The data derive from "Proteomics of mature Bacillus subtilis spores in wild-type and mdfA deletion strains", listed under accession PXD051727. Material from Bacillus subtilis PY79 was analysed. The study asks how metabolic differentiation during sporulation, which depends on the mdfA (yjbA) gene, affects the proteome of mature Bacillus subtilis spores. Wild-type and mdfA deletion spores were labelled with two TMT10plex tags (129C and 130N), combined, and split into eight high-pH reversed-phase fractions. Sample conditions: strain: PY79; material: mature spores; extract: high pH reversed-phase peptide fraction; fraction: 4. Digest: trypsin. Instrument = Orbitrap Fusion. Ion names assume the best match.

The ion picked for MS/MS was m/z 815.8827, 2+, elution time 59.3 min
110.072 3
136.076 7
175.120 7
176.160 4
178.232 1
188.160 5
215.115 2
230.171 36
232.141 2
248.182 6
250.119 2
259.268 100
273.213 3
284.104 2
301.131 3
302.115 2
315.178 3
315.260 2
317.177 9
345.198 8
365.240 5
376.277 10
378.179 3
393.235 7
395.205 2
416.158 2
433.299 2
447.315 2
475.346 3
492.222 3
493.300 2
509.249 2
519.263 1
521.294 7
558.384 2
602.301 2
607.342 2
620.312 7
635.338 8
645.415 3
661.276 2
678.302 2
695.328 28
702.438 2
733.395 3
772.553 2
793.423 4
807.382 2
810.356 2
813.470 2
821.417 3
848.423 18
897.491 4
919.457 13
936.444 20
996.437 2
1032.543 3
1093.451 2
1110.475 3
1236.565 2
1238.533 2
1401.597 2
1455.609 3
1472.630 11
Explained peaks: 175.120 (y1 +R), 232.141 (y2 +G), 395.205 (y3 +Y), 509.249 (y4 +N), 695.328 (y5 +W), 810.356 (y6 +D), 996.437 (y7 +W), 1110.475 (y8 +N), 1238.533 (y9 +Q), 393.235 (b1 +[TMT6plex]-Y), 521.294 (b2 +Q), 635.338 (b3 +N), 821.417 (b4 +W), 936.444 (b5 +D), 1236.565 (b7 +WN), 215.115 (y2-NH3), 378.179 (y3-NH3), 492.222 (y4-NH3), 678.302 (y5-NH3), 1093.451 (y8-NH3), 365.240 (a1), 493.300 (a2), 607.342 (a3), 793.423 (a4), 416.158 (int. NWD), 136.076 (immonium Y), 230.171 (tag ion)
Call: [TMT6plex]-YQNWDWNYGR (high, 99%)
Chemical formula: C73[13C]4H100N19[15N]O20; Precursor error: -1.2 ppm; From protein: Lipoate-protein ligase LplJ (lplJ, O07608); Position in protein: 236-245; Precursor neutral mass: 1629.751 Da; Residues the ladder does not order: none